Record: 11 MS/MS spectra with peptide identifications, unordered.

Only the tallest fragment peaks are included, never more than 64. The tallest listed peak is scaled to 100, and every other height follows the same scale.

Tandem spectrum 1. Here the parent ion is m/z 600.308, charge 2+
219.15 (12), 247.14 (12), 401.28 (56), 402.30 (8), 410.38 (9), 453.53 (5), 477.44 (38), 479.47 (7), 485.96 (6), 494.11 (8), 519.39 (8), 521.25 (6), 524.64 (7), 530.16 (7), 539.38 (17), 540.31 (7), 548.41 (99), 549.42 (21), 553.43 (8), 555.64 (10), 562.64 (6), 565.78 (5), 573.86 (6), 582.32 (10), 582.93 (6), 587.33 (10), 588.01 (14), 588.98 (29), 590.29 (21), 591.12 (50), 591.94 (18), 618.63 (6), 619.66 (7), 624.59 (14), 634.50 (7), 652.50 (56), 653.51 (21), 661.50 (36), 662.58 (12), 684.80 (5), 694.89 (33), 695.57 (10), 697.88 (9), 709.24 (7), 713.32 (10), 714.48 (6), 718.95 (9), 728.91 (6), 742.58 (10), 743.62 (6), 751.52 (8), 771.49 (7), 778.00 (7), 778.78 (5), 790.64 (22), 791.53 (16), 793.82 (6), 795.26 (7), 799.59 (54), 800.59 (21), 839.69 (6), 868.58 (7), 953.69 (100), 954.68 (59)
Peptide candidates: {"FVYELFPER": 0.99}
Peak identities: 953.69 = y7, 548.41 = y4, 954.68 = y7 M+1, 652.50 = b5, 401.28 = y3, 799.59 = b6, 591.12 = precursor-H2O 2+, 477.44 = y7 2+, 661.50 = y5, 790.64 = y6, 549.42 = y4 M+1, 653.51 = b5 M+1, 800.59 = b6 M+1, 539.38 = b4, 247.14 = b2, 219.15 = a2, 662.58 = y5 M+1, 410.38 = b3, 402.30 = y3 M+1, 868.58 = a7, 771.49 = a6, 634.50 = b5-H2O, 540.31 = b4 M+1, 521.25 = b4-H2O

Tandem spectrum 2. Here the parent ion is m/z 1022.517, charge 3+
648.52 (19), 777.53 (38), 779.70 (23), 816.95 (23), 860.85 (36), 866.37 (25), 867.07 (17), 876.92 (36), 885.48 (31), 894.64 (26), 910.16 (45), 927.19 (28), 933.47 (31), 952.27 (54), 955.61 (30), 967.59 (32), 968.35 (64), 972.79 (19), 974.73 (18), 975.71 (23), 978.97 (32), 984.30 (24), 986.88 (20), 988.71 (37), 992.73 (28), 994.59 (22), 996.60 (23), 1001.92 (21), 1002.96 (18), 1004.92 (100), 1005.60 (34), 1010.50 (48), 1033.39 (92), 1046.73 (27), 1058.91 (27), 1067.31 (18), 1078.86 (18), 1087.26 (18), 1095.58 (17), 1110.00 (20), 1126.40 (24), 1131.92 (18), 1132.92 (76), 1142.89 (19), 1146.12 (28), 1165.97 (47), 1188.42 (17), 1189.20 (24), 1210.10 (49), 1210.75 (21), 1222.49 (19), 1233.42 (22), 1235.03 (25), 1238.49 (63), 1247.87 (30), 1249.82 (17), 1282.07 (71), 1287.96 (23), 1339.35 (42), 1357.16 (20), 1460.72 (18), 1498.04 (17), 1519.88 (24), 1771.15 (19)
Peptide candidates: {"DTSSINFVAFEHSLATVLSGLVEGSDLEK": 0.90}
Peak identities: 1282.07 = y24 2+ or b25 2+, 1238.49 = b24 2+, 1210.10 = b23 2+, 1010.50 = b19 2+, 1339.35 = b26 2+, 777.53 = y7, 860.85 = b16 2+, 992.73 = y19 2+, 1046.73 = y10, 816.95 = y23 3+, 648.52 = y6, 1095.58 = b21 2+

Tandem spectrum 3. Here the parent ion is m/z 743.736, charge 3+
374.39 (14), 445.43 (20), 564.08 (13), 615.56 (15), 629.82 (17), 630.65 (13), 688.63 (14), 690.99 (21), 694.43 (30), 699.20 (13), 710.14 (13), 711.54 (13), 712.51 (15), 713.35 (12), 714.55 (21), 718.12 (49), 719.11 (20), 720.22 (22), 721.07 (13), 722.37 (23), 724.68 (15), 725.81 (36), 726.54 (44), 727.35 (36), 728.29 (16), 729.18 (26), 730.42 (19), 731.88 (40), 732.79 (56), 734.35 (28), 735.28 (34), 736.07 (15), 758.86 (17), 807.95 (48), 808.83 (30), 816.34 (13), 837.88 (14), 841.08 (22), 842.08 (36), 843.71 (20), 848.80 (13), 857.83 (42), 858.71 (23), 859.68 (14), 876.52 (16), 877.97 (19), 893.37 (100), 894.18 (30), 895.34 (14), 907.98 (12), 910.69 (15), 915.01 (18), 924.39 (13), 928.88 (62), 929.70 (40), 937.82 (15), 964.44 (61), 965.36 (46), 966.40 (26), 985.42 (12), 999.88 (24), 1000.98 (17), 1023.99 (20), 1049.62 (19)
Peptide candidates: {"[Gln->pyro-Glu]-QLDHVPATISVLEEVVAAAAGR": 0.90}
Peak identities: 893.37 = b17 2+, 928.88 = b18 2+, 964.44 = b19 2+, 807.95 = b15 2+, 857.83 = b16 2+, 714.55 = y8, 445.43 = y5, 374.39 = y4

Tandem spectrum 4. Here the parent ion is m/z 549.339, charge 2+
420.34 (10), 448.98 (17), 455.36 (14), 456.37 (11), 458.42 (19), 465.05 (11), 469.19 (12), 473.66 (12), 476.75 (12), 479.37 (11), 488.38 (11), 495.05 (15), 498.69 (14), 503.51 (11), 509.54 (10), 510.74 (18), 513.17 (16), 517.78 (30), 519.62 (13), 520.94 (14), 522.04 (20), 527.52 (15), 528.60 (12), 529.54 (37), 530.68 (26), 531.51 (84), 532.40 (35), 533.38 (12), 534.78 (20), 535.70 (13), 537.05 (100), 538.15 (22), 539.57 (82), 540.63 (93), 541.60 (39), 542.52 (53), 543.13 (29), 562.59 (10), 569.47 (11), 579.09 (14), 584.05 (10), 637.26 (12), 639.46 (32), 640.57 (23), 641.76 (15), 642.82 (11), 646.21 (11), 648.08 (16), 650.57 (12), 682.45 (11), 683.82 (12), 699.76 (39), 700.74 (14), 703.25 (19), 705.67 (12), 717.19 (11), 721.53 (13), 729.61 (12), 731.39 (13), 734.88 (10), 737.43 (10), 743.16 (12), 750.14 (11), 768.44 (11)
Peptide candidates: {"IGDLGLAGILR": 0.90}
Peak identities: 540.63 = precursor-H2O 2+, 699.76 = y7, 529.54 = y5, 458.42 = y4, 700.74 = y7 M+1, 569.47 = b6

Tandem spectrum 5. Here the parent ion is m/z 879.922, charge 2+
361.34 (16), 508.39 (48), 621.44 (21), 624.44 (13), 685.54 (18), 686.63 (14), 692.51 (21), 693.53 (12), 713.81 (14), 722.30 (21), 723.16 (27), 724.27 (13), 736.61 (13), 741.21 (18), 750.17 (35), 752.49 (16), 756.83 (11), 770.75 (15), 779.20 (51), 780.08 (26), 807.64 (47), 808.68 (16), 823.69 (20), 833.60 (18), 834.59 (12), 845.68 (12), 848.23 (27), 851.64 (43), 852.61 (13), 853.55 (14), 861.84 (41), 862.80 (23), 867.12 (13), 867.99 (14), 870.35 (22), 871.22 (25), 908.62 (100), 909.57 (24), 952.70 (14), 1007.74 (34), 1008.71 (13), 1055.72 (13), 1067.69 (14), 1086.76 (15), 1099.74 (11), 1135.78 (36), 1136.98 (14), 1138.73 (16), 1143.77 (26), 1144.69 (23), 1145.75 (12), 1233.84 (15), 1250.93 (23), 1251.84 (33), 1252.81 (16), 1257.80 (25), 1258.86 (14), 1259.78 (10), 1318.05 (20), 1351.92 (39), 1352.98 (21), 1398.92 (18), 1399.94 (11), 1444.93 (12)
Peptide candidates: {"IFM[Oxidation]TDQVTDALFGER": 0.99}
Peak identities: 908.62 = y8, 508.39 = y4, 807.64 = y7, 851.64 = b7, 1351.92 = y12, 1135.78 = y10, 750.17 = y13 2+, 1007.74 = y9, 1251.84 = b11, 871.22 = precursor-H2O 2+, 909.57 = y8 M+1, 1250.93 = y11, 621.44 = y5, 692.51 = y6, 1352.98 = y12 M+1, 823.69 = y14 2+ or a7, 1398.92 = b12, 833.60 = b7-H2O, 361.34 = y3, 752.49 = b6, 1138.73 = b10, 1252.81 = b11 M+1, 808.68 = y7 M+1, 1233.84 = b11-H2O, 1067.69 = b9, 952.70 = b8, 852.61 = b7 M+1, 624.44 = b5, 1008.71 = y9 M+1, 693.53 = y6 M+1, 1399.94 = b12 M+1

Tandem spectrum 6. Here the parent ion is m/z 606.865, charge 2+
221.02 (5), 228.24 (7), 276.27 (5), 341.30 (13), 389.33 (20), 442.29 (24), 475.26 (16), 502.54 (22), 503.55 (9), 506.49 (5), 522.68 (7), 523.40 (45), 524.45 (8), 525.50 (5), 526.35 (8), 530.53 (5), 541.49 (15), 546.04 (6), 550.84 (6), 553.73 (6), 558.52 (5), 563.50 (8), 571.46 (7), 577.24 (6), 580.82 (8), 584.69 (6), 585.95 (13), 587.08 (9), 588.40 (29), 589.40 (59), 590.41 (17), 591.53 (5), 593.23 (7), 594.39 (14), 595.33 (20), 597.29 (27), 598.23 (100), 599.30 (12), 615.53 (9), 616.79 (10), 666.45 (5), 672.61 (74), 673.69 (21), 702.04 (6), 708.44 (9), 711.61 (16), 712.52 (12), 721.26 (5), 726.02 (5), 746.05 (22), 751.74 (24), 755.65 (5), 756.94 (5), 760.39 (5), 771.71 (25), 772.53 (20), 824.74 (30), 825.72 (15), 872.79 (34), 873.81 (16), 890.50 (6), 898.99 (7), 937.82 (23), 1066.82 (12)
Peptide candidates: {"[Acetyl]-ANLTVGLILEK": 0.99}
Peak identities: 598.23 = precursor-H2O 2+, 672.61 = y6, 523.40 = b5-H2O, 872.79 = y8, 824.74 = b8, 771.71 = y7, 442.29 = b4, 937.82 = b9, 502.54 = y4, 673.69 = y6 M+1, 389.33 = y3, 873.81 = y8 M+1, 711.61 = b7, 825.72 = b8 M+1, 541.49 = b5, 341.30 = b3, 1066.82 = b10, 503.55 = y4 M+1, 615.53 = y5, 228.24 = b2, 276.27 = y2

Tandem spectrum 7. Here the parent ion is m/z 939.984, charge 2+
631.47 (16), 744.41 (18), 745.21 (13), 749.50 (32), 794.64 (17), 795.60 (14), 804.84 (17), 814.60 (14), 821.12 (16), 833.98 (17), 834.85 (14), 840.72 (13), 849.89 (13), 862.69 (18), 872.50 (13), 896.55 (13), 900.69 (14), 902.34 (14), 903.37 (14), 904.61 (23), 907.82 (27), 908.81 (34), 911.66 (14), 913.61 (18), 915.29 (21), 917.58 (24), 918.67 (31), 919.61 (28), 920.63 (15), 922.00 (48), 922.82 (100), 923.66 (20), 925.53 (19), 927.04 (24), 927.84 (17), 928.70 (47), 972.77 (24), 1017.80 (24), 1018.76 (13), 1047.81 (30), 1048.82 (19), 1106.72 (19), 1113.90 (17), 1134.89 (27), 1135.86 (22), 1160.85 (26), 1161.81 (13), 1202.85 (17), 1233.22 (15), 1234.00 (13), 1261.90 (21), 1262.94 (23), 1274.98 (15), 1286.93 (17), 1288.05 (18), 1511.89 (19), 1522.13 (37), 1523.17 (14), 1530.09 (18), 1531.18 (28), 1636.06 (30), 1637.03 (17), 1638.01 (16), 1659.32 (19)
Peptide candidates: {"NGSVFLTLNALNEFDPK": 0.90}
Peak identities: 928.70 = b9-H2O, 1522.13 = y13, 749.50 = y6, 1047.81 = y9, 1636.06 = b15, 1160.85 = y10, 1017.80 = b10, 1261.90 = y11, 1048.82 = y9 M+1, 862.69 = y7, 1637.03 = b15 M+1, 1113.90 = b11-NH3, 1523.17 = y13 M+1, 814.60 = b8-H2O, 1161.81 = y10 M+1, 1018.76 = b10 M+1

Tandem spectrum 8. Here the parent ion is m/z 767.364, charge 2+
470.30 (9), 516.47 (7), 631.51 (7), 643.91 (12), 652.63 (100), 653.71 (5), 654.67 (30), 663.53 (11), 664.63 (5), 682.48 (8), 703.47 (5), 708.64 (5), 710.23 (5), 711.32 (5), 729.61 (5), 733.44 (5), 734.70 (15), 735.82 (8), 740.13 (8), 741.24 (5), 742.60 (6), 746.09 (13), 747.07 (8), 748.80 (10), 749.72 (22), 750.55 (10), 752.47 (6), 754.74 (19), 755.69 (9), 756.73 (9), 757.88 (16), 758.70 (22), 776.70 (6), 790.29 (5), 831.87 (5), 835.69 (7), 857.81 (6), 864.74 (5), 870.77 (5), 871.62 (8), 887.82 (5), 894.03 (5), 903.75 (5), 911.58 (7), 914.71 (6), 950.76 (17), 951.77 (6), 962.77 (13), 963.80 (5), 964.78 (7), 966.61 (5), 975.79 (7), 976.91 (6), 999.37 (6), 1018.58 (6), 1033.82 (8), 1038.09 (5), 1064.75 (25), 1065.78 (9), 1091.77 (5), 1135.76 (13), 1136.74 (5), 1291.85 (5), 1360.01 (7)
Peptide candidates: {"DDPAANDTAFELVR": 0.99}
Peak identities: 652.63 = y12 2+, 1064.75 = y9, 758.70 = precursor-H2O 2+, 950.76 = y8, 734.70 = y6, 1135.76 = y10, 663.53 = y5, 1065.78 = y9 M+1, 470.30 = b5, 735.82 = y6 M+1, 682.48 = b7-NH3, 871.62 = b9, 516.47 = y4, 835.69 = y7, 1018.58 = b10, 951.77 = y8 M+1, 710.23 = y13 2+, 664.63 = y5 M+1, 1136.74 = y10 M+1

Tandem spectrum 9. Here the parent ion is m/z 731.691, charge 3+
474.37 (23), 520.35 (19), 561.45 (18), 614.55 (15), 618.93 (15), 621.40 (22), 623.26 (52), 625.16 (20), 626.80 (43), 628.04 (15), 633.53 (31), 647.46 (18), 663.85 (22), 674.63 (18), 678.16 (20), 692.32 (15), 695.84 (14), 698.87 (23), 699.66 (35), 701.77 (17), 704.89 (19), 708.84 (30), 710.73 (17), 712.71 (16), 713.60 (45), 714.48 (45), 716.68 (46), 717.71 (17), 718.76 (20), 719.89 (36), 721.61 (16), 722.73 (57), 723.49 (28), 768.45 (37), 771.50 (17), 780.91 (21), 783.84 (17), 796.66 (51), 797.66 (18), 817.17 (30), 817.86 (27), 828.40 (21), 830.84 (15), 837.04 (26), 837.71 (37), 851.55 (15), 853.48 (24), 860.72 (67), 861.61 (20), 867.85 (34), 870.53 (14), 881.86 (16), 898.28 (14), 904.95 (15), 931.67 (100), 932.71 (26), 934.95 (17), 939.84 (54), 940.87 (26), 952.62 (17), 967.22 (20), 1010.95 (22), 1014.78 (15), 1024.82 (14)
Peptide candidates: {"FNIVSPGADM[Oxidation]TIYFPFTEK": 0.90}
Peak identities: 931.67 = y7, 860.72 = y15 2+, 713.60 = b13 2+, 768.45 = y6 or y13 2+, 817.17 = y14 2+, 932.71 = y7 M+1, 474.37 = b4, 621.40 = y5, 561.45 = b5

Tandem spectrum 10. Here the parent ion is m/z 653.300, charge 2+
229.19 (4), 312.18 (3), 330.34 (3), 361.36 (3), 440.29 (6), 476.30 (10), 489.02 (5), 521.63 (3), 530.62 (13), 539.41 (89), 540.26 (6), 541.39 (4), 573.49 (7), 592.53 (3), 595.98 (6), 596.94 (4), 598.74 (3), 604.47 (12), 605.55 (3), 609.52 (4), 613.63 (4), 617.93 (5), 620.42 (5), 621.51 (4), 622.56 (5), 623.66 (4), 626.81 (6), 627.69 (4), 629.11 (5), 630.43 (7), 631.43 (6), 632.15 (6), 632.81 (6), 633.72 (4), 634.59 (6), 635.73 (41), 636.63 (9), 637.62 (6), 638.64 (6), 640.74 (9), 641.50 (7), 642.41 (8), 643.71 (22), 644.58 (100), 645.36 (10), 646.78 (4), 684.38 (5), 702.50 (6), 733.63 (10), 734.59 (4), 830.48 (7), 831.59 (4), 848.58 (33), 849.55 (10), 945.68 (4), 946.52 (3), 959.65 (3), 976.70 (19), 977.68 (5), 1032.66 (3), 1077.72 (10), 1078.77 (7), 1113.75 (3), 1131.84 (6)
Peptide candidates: {"DLTQDEQDSVR": 0.99}
Peak identities: 644.58 = precursor-H2O 2+, 539.41 = y9 2+, 848.58 = y7, 976.70 = y8, 530.62 = y9-H2O 2+, 604.47 = y5, 733.63 = y6, 1077.72 = y9, 476.30 = y4, 849.55 = y7 M+1, 573.49 = b5, 1078.77 = y9 M+1, 1131.84 = b10, 702.50 = b6, 440.29 = b4-H2O, 977.68 = y8 M+1, 945.68 = b8, 734.59 = y6 M+1, 229.19 = b2, 361.36 = y3, 330.34 = b3, 605.55 = y5 M+1, 1113.75 = b10-H2O, 959.65 = y8-NH3, 1032.66 = b9

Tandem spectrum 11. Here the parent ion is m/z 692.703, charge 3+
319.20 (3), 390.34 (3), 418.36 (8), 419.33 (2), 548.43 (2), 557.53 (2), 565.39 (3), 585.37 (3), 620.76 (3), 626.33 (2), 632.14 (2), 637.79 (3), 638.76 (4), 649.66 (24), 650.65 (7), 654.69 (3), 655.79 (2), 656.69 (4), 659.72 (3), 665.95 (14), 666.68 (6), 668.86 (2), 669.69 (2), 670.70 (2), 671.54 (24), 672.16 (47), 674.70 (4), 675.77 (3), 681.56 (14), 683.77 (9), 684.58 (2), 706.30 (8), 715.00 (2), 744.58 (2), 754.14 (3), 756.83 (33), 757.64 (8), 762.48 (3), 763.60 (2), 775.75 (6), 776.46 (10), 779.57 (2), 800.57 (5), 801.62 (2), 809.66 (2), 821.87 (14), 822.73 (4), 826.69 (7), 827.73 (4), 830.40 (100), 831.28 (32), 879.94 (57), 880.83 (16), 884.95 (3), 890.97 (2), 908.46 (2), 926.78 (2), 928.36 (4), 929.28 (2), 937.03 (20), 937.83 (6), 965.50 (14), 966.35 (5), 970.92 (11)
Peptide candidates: {"M[Oxidation]GNVFTIGQGTKPWVSLPK": 0.99}
Peak identities: 830.40 = y15 2+, 879.94 = y16 2+, 756.83 = y14 2+, 649.66 = y12 2+, 965.50 = y18 2+ or b18 2+, 418.36 = b4, 706.30 = y13 2+, 826.69 = y7, 827.73 = y7 M+1, 319.20 = b3, 565.39 = b5, 762.48 = b7-NH3, 419.33 = b4 M+1, 779.57 = b7

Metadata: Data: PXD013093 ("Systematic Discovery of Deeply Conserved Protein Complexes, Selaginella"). Sample: Selaginella moellendorffii. Protease for the digest: trypsin. Mass spectrometer used: Orbitrap Fusion Lumos. Fragment masses are of low resolution, good to about 0.5 m/z.